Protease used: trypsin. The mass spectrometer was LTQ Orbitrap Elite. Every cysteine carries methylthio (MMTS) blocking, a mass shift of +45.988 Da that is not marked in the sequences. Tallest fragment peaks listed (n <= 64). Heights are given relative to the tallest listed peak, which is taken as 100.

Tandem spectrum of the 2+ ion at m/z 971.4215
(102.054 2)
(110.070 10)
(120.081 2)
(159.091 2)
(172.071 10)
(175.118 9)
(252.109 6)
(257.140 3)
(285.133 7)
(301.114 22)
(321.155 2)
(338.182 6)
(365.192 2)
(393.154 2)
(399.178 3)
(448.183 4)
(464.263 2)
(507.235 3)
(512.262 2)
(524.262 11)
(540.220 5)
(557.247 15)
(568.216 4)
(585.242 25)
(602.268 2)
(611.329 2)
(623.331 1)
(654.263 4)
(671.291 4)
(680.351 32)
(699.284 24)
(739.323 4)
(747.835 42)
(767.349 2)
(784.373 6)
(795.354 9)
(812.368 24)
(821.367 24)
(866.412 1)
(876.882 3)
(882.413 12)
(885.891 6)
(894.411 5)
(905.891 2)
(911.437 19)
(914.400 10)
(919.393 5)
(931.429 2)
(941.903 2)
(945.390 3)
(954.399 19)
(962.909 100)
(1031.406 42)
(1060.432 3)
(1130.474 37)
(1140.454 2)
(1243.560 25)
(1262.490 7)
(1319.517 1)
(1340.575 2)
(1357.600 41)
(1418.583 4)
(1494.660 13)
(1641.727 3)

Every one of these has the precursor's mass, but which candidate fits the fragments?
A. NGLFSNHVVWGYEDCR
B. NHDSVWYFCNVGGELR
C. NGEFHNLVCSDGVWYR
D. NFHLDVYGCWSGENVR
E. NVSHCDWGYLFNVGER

C, namely NGEFHNLVCSDGVWYR.

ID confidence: 0.99
Peak identities:
- 102.054: imm. E
- 110.070: imm. H
- 120.081: imm. F
- 159.091: imm. W
- 172.071: b2
- 175.118: y1
- 252.109: internal HN
- 257.140: internal FH-CO
- 285.133: internal FH
- 301.114: b3
- 321.155: y2-NH3
- 338.182: y2
- 365.192: internal HNL
- 399.178: internal FHN
- 448.183: b4
- 464.263: internal HNLV
- 507.235: y3-NH3
- 512.262: internal FHNL
- 524.262: y3
- 557.247: a5
- 568.216: b5-NH3
- 585.242: b5
- 623.331: y4
- 671.291: a6
- 680.351: y5
- 699.284: b6
- 739.323: y12-NH3++
- 747.835: y12++
- 784.373: a7
- 812.368: b7
- 821.367: y13++
- 876.882: y14-H2O++
- 882.413: y7
- 885.891: y14++
- 894.411: b8-NH3
- 905.891: y15-NH3++
- 911.437: b8
- 914.400: y15++
- 962.909: precursor-NH3++
- 1031.406: y8
- 1060.432: b9
- 1130.474: y9
- 1243.560: y10
- 1262.490: b11
- 1319.517: b12
- 1340.575: y11-NH3
- 1357.600: y11
- 1418.583: b13
- 1494.660: y12
- 1641.727: y13